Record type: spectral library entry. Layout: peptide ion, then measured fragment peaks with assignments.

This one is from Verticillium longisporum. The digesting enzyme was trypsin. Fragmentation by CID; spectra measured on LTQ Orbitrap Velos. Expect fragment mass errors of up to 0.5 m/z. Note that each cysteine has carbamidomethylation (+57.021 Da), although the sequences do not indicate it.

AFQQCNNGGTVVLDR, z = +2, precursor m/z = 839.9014
* (290.24 32) (y2)
* (354.49 6)
* (359.54 7)
* (403.36 51) (y3)
* (467.10 7)
* (502.45 56) (y4)
* (503.48 9) (y4+i)
* (520.12 5)
* (544.69 6)
* (601.24 15) (y5)
* (657.49 5)
* (664.56 5)
* (666.96 7) (y12^2)
* (695.00 8)
* (702.59 17) (y6)
* (713.66 11)
* (722.26 15)
* (724.58 6)
* (730.77 17)
* (749.43 17) (b6)
* (759.24 12) (y7)
* (777.01 5)
* (794.96 7)
* (796.55 7)
* (804.31 15) (y14^2)
* (807.98 15)
* (813.97 8)
* (816.36 41) (y8)
* (817.25 5) (y8+i)
* (821.26 12)
* (822.49 100)
* (823.51 12)
* (831.35 6)
* (863.20 8) (b7)
* (930.52 22) (y9)
* (943.47 14)
* (977.44 8) (b9)
* (1010.42 6)
* (1044.62 25) (y10)
* (1078.53 11) (b10)
* (1111.45 9)
* (1142.20 28)
* (1143.32 6)
* (1159.60 30) (b11-H2O)
* (1160.50 13)
* (1177.25 13)
* (1178.49 5)
* (1187.47 6) (y11-NH3)
* (1205.06 12)
* (1241.67 19)
* (1258.49 24) (b12-H2O)
* (1259.60 12)
* (1260.50 9)
* (1276.59 16) (b12)
* (1277.77 6) (b12+i)
* (1332.48 24) (y12)
* (1333.23 6)
* (1355.63 5)
* (1371.59 13) (b13-H2O)
* (1372.62 11)
* (1389.63 9) (b13)
* (1470.46 5)
* (1487.53 8)
* (1504.48 24) (b14)
Confidence in the match: confident

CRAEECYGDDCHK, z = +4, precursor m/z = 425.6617
* (136.13 4) (immonium Y)
* (147.09 3) (y1)
* (201.10 4)
* (222.68 12) (y3^2)
* (245.20 8)
* (250.53 5)
* (259.26 23) (b4^2)
* (280.26 40) (y4^2)
* (290.15 3)
* (300.42 5)
* (309.67 5)
* (314.81 14)
* (317.36 9)
* (323.74 30) (b5^2)
* (329.98 4)
* (332.17 9)
* (337.72 5)
* (346.37 7)
* (352.35 14) (y8^3)
* (366.28 38) (y6^2)
* (371.04 4)
* (380.77 6)
* (388.34 9) (b3)
* (389.48 17)
* (390.45 4)
* (391.29 4)
* (394.93 18)
* (396.24 4)
* (398.39 5)
* (399.84 4)
* (401.66 3)
* (402.80 10)
* (403.78 27) (b6^2)
* (407.32 16)
* (408.33 30)
* (410.87 6)
* (412.22 8)
* (413.20 4)
* (414.03 5)
* (415.94 80)
* (416.93 100)
* (438.60 3)
* (444.26 4) (y3)
* (447.79 85) (y7^2)
* (476.47 5)
* (485.18 5) (b7^2)
* (513.93 4)
* (517.27 25) (b4)
* (518.86 10) (y8-H2O^2 or b12^3)
* (519.57 12)
* (527.81 85) (y8^2)
* (555.71 7)
* (559.41 6)
* (562.08 15)
* (571.38 12) (b9^2)
* (583.22 30) (y9-H2O^2)
* (583.84 5)
* (592.33 27) (y9^2)
* (619.72 5)
* (628.37 7)
* (646.30 12) (b5)
* (647.67 7)
* (674.54 4)
* (731.47 4)
Confidence in the match: confident

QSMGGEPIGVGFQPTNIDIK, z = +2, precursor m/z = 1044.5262
* (375.27 8) (y3)
* (444.16 5) (b5-NH3)
* (537.43 7)
* (572.47 8)
* (573.33 8) (b6-NH3)
* (590.28 7) (b6)
* (666.37 6)
* (699.43 8)
* (749.91 25) (y14^2)
* (750.70 6)
* (782.80 17)
* (783.47 16) (y7-NH3 or b8-NH3)
* (800.39 100) (y7 or b8)
* (801.50 27)
* (840.22 13) (b9-NH3)
* (871.62 6) (y17^2)
* (911.51 11) (y8-NH3)
* (912.58 5) (y8-NH3+i)
* (928.50 14) (y8)
* (936.85 9) (y18^2)
* (937.76 8)
* (938.71 19)
* (939.45 18) (b10-NH3)
* (940.45 6) (b10-NH3+i)
* (953.42 6)
* (956.52 25) (b10)
* (957.60 7) (b10+i)
* (990.09 8)
* (1026.86 28)
* (1027.64 10)
* (1035.58 17) (precursor-H2O^2)
* (1036.24 6)
* (1075.54 10) (y9)
* (1113.65 6)
* (1132.49 91) (y10)
* (1133.64 34) (y10+i)
* (1143.61 15)
* (1160.53 9) (b12)
* (1227.42 8)
* (1228.51 7)
* (1231.53 10) (y11)
* (1270.24 5)
* (1271.04 14)
* (1271.96 8)
* (1288.05 26)
* (1288.68 78) (y12)
* (1289.67 38) (y12+i)
* (1374.41 10)
* (1375.22 6)
* (1498.74 57) (y14)
* (1499.80 40) (y14+i)
* (1537.57 29)
* (1538.72 19)
* (1539.65 5)
* (1696.04 5)
* (1696.86 9) (b17-NH3)
* (1697.78 6) (b17-NH3+i)
* (1713.56 9)
* (1714.61 5)
* (1810.81 20) (b18-H2O)
* (1811.73 11) (b18-H2O+i)
* (1828.82 19) (b18)
* (1829.82 13) (b18+i)
* (1941.91 5) (b19)
Confidence in the match: confident